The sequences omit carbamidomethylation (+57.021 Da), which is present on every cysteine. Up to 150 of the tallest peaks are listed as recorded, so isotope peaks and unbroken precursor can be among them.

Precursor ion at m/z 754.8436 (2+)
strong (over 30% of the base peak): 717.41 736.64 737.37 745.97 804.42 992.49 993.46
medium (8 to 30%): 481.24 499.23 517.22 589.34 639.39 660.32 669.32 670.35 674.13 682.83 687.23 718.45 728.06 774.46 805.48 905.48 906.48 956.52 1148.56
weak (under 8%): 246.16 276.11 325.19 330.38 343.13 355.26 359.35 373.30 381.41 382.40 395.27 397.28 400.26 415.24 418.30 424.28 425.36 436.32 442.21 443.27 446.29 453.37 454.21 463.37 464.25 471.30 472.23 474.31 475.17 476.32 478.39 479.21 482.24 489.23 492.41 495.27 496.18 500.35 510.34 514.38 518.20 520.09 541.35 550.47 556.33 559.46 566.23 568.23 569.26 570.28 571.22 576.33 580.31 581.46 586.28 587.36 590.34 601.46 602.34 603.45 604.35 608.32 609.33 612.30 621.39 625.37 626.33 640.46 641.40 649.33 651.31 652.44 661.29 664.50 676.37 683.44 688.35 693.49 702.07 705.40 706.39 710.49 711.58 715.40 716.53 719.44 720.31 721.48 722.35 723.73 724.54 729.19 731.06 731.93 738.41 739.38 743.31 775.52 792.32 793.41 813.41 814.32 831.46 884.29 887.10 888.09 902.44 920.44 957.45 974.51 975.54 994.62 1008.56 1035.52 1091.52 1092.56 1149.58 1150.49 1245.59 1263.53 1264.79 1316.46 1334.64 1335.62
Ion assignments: b4-H2O 343.13 | y3 359.35 | b5 418.30 | y4 474.31 | y4 13C 475.17 | a6 489.23 | b6-H2O 499.23 | b6-H2O 13C 500.35 | b6 517.22 | b6 13C 518.20 | b7-H2O 586.28 | b7-H2O 13C 587.36 | y5 589.34 | y5 13C 590.34 | b7 604.35 | y13(2+) 639.39 | y6 660.32 | y6 13C 661.29 | y14(2+) 682.83 | b8-H2O 687.23 | b8-H2O 13C 688.35 | b8 705.40 | b8 13C 706.39 | y7 717.41 | y7 13C 718.45 | p-H2O(2+) 745.97 | b9-H2O 774.46 | b9-H2O 13C 775.52 | b9 792.32 | b9 13C 793.41 | y8 804.42 | y8 13C 805.48 | b10-H2O 831.46 | b11-H2O 902.44 | y9 905.48 | y9 13C 906.48 | y10-H2O 974.51 | y10 992.49 | y10 13C 993.46 | b12 1035.52 | y11 1091.52 | y11 13C 1092.56 | y12 1148.56 | y12 13C 1149.58 | b13 1150.49 | b15 1334.64 | b15 13C 1335.62
Possible identities:
  GSSEGVSTSGADDLAR | secure, 99%
PTMs: none | Elemental formula: C58H97N19O28 | Precursor mass error: -1.6 ppm | Explained intensity: 60% | Bonds covered: 13 of 15 | Precursor neutral mass: 1507.673 Da | Order not fixed by the main ion series: G1-S2, L14-A15

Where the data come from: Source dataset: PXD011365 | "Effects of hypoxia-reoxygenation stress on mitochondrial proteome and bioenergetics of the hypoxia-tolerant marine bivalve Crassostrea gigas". Sampled organism(s): Magallana gigas. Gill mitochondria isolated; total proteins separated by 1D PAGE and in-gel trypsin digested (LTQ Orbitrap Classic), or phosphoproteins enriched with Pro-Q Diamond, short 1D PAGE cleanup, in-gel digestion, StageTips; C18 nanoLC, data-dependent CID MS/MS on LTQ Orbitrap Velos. Experimental condition: material: gill mitochondria; extract: phosphoprotein-enriched mitochondrial proteins. Proteins were digested with trypsin. Low-resolution MS/MS; allow 0.5 m/z on fragment masses.